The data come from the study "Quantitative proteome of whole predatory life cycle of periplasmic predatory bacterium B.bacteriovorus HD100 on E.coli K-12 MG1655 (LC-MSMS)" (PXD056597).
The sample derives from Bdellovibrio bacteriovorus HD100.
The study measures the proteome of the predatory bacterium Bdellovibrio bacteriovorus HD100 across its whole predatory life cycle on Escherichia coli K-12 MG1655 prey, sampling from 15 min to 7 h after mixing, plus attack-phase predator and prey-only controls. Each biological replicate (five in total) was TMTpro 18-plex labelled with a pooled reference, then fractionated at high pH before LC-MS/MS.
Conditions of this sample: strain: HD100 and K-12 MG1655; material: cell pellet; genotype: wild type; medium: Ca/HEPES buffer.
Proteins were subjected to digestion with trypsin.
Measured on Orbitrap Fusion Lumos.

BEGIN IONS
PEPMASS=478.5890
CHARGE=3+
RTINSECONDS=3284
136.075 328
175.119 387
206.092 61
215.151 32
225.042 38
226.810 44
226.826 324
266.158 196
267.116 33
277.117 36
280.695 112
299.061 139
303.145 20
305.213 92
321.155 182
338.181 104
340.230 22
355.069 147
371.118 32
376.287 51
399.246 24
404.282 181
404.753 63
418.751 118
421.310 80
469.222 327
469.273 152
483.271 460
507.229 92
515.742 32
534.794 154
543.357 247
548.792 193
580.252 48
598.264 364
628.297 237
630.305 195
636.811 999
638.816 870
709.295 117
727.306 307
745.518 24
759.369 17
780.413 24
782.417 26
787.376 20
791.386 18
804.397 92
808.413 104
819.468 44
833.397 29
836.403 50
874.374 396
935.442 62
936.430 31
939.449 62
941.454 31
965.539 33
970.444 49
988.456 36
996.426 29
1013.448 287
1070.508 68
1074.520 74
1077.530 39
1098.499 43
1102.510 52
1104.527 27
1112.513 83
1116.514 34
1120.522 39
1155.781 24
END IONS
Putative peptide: [+304.2071]-VRFEEMYR
Est. probability: 99%
Precursor mass error: -0.4 ppm | Observed mass: 1432.745 Da | Stretches of unproven order: none
Annotated peaks:
y1	175.119
y2	338.181
y3	469.222
y4	598.264
y5	727.306
y6	874.374
y7++	515.742
b1	404.282
b2++	280.695
b4++	418.751
b5	965.539
b5++	483.271
b6++	548.792
y2-NH3	321.155
y4-H2O	580.252
y5-H2O	709.295
y7-NH3	1013.448
y7-NH3++	507.229
b2-NH3	543.357
b4-NH3	819.468
a1	376.287
int(FE)	277.117
immonium Y	136.075
whole tag	305.213